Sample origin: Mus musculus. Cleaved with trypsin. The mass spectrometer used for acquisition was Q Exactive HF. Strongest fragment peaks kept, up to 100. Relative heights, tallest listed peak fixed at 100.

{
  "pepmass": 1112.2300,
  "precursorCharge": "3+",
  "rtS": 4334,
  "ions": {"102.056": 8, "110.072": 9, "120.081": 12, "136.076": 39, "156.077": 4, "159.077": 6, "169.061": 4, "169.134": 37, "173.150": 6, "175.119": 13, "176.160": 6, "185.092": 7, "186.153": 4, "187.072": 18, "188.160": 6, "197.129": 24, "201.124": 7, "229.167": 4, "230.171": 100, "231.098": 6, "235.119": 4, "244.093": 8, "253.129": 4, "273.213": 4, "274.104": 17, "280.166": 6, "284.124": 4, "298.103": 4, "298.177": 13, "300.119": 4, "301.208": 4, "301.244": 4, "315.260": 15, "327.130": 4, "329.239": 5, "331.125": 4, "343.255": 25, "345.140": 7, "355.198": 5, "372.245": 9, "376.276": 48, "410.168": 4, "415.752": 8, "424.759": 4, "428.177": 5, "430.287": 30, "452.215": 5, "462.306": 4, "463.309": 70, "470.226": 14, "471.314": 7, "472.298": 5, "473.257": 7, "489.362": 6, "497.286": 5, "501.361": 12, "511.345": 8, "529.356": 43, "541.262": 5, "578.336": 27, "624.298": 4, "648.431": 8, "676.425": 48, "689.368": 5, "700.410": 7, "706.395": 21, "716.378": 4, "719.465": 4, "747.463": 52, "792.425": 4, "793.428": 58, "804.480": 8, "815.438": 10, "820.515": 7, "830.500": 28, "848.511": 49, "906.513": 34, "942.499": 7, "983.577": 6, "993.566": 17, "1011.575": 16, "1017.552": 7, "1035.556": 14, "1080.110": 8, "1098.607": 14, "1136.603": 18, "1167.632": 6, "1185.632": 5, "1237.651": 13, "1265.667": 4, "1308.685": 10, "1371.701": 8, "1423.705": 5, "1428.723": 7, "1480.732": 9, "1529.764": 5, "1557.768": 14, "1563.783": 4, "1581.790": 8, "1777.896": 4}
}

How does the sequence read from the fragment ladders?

A precursor at m/z 1112.2300 with charge 3+ means a neutral mass of 3333.668 Da.

For the y series, read from the C-terminus and start from water plus a proton (19.018):
y1 376.276: +357.258 = K(+229.16)
y2 463.309: +87.033 = S
y3 578.336: +115.027 = D
y4 706.395: +128.059 = Q
y5 793.428: +87.033 = S
y6 906.513: +113.085 = L/I
y7 1035.556: +129.043 = E
y8 1136.603: +101.047 = T
y9 1237.651: +101.048 = T
y10 1308.685: +71.034 = A
y11 1423.705: +115.020 = D
y12 1480.732: +57.027 = G
y13 1581.790: +101.058 = T
y15 1777.896: +196.106 = a mass that would fit P + V
Mass difference, last y ion to MH+: 1556.78 = a gap, not read here

b ions: N-terminus first, starting mass one proton (1.007):
b1 343.255: +342.248 = L/I with the terminal +229.16
b2 430.287: +87.032 = S
b3 529.356: +99.069 = V
b4 676.425: +147.069 = F
b5 747.463: +71.038 = A
b6 848.511: +101.048 = T
b7 1011.575: +163.064 = Y
b8 1098.607: +87.032 = S
b9 1185.632: +87.025 = S
b ion 1371.701: +186.069 = a mass that would fit W, or A + D, or E + G
b ion 1428.723: +57.022 = G
b ion 1557.768: +129.045 = E

Putting the steps together: (+229.16)-LSVFATYSS{186.069}GE{196.106}TGDATTELSQDSK(+229.16). This is not a full sequence. Each L may be isoleucine.

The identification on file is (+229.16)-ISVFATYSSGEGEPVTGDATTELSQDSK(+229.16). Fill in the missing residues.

The gap of 186.069 is GE, calculated 186.064.
The gap of 196.106 is PV, calculated 196.121.
The whole peptide comes to 3333.651 Da, against 3333.668 measured.

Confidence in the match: confident, 99%
Peak labels: 376.276 (y1), 463.309 (y2), 578.336 (y3), 706.395 (y4), 793.428 (y5), 906.513 (y6), 1035.556 (y7), 1136.603 (y8), 1237.651 (y9), 1308.685 (y10), 1423.705 (y11), 1480.732 (y12), 1581.790 (y13), 1777.896 (y15), 343.255 (b1), 430.287 (b2), 529.356 (b3), 676.425 (b4), 747.463 (b5), 848.511 (b6), 1011.575 (b7), 1098.607 (b8), 1185.632 (b9), 1371.701 (b11), 1428.723 (b12), 1557.768 (b13), 689.368 (y4-NH3), 1017.552 (y7-H2O), 1563.783 (y13-H2O), 511.345 (b3-H2O), 830.500 (b6-H2O), 993.566 (b7-H2O), 1167.632 (b9-H2O), 315.260 (a1), 501.361 (a3), 648.431 (a4), 719.465 (a5), 820.515 (a6), 983.577 (a7), 1529.764 (a13), 159.077 (internal TG), 169.061 (internal GE-H2O), 169.134 (internal PV-CO), 187.072 (internal GE), 197.129 (internal PV), 201.124 (internal VT), 231.098 (internal TE), 244.093 (internal QD), 274.104 (internal SGE), 280.166 (internal PVT-H2O), 284.124 (internal GEP), 298.177 (internal PVT), 331.125 (internal SQD), 345.140 (internal TGDA), 355.198 (internal PVTG), 470.226 (internal PVTGD), 541.262 (internal PVTGDA), 102.056 (imm. E), 120.081 (imm. F), 136.076 (imm. Y), 230.171 (cleaved tag)